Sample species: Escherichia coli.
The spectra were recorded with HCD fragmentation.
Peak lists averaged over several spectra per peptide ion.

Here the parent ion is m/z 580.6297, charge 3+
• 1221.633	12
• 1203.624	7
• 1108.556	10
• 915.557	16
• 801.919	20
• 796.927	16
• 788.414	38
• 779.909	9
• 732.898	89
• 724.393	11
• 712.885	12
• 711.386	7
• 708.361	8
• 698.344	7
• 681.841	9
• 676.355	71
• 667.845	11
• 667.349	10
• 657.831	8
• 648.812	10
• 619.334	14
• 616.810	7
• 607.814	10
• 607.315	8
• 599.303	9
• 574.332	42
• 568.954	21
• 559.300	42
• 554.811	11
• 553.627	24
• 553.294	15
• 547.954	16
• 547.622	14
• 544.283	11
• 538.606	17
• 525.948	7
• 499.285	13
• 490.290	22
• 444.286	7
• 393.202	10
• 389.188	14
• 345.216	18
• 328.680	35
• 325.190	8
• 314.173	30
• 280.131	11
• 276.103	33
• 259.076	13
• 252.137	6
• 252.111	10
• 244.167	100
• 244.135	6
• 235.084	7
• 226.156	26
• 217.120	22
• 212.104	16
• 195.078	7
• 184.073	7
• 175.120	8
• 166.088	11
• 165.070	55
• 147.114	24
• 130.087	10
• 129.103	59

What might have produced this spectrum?
M[+15.9949]QLNEELRHEVTPK (0.99)

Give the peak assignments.
129.103: y_1-H2O
130.087: y_1-NH3
147.114: y_1
212.104: b_2-CH4SO
226.156: y_2-H2O
244.167: y_2
259.076: b_2-NH3
276.103: b_2
325.190: b_3-CH4SO
345.216: y_3
389.188: b_3
444.286: y_4
490.290: y_8^2
554.811: y_9^2
559.300: precursor-CH4SO^3
619.334: y_10^2
648.812: b_10^2
667.349: y_11-H2O^2
667.845: y_11-NH3^2
676.355: y_11^2
698.344: b_11^2
732.898: y_12^2
788.414: y_13-NH3^2
796.927: y_13^2

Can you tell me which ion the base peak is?
The signal at m/z 244.167 is annotated y_2: the last 2 residues (PK), charge 1+.

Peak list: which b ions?
b2, b3, b10 and b11.